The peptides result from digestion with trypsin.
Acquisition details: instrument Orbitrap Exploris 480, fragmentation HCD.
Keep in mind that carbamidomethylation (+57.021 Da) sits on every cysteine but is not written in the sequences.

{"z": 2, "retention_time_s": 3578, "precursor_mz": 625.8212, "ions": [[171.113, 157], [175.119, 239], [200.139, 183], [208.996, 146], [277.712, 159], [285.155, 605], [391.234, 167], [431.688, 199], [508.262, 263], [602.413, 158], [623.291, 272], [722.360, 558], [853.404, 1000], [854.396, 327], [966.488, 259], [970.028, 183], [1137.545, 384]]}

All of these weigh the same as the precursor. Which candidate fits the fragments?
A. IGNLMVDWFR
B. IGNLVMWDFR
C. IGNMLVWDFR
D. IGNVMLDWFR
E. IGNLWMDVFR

Chosen: A (IGNLMVDWFR). For the b and y ions, the match counts are 9 for A, 7 for B, 7 for C, 7 for D and 6 for E.

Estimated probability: 99%
Annotation: 853.404 y6 | 285.155 b3 | 722.360 y5 | 1137.545 y9 | 623.291 y4 | 508.262 y3 | 966.488 y7 | 175.119 y1 | 171.113 b2